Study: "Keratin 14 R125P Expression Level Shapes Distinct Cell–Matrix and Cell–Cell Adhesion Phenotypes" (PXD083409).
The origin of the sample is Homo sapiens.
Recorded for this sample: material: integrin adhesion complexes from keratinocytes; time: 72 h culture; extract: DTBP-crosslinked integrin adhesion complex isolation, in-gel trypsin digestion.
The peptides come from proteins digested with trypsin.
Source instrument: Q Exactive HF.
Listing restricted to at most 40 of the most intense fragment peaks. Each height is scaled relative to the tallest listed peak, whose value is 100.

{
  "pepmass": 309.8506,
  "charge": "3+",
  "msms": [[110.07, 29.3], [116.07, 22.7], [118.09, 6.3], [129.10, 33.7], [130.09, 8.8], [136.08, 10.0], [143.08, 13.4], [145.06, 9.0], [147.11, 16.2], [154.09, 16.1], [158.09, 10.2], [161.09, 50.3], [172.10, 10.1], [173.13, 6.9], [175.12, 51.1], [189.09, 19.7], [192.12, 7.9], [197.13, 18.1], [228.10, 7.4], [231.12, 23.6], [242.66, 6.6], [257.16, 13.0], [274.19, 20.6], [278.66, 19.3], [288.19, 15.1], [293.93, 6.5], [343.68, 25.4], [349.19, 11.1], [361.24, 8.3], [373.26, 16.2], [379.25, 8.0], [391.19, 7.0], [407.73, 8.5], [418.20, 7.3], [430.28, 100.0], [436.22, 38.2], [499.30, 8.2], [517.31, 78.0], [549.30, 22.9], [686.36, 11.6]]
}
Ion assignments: 175.12 [y1], 349.19 [y3], 436.22 [y4], 549.30 [y5], 686.36 [y6], 343.68 [y6^2+], 407.73 [y7^2+], 379.25 [b3], 158.09 [y1-17], 418.20 [y4-18], 361.24 [b3-18], 110.07 [immonium H]
First choice: LKHISSSR
Match probability: 99%
Next best: -
Mods: none; Calculated monoisotopic mass: 926.5298 Da; Precursor mass error: +0.2 ppm; Intensity explained: 29%; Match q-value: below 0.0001; Order taken from the database: none